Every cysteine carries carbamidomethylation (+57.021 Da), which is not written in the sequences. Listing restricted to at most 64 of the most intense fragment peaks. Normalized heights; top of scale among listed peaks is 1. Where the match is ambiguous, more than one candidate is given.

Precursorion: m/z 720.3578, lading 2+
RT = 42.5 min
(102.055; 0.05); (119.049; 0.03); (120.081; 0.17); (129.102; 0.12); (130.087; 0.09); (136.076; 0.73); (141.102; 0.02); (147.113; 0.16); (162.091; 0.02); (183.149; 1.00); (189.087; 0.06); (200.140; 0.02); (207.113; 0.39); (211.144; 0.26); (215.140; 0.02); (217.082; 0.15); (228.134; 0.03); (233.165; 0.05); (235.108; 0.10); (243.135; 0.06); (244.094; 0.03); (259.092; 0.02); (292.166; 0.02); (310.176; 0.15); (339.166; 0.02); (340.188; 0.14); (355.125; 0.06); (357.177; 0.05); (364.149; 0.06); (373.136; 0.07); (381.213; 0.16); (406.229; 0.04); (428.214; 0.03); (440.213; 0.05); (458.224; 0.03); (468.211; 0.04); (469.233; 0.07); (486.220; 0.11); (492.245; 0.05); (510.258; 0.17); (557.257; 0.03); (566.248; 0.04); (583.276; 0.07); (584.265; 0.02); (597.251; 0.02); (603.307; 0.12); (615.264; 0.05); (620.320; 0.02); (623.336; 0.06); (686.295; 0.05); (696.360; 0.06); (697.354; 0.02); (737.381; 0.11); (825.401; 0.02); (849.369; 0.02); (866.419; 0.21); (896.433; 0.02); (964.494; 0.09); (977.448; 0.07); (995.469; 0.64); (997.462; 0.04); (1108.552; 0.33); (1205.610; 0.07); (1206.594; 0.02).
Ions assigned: 147.11 y1 | 310.18 y2 | 381.21 y3 | 510.26 y4 | 623.34 y5 | 737.38 y6 | 866.42 y7 | 995.47 y8 | 1108.55 y9 | 1205.61 y10 | 603.31 y10²⁺ | 235.11 b2 | 129.10 y1-H2O | 130.09 y1-NH3 | 292.17 y2-H2O | 492.25 y4-H2O | 977.45 y8-H2O | 207.11 a2 | 183.15 int PI-CO | 200.14 int NI-CO | 211.14 int PI | 215.14 int IE-CO | 228.13 int NI | 243.14 int IE | 244.09 int EN | 259.09 int EE | 339.17 int ENI-H2O | 340.19 int PIE | 355.13 int EEN-H2O | 357.18 int ENI | 364.15 int EAY | 373.14 int EEN | 428.21 int NIEA | 469.23 int PIEE | 486.22 int IEEN | 583.28 int PIEEN | 696.36 int PIEENI | 102.06 imm(E) | 136.08 imm(Y)
Proposed sequence: YAPIEENIEAYK, probability 99%
Modifications: none; Monoisotopic mass: 1438.6980 Da; Error: +2.1 ppm; Bond coverage: 10 of 11; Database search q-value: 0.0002; Measured neutral mass: 1438.701 Da; Order taken from the database: Y1-A2

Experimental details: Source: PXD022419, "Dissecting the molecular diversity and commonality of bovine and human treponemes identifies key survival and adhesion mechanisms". The sample: organism: Treponema pedis; material: cell pellet. Protease used: trypsin. Source instrument: Q Exactive.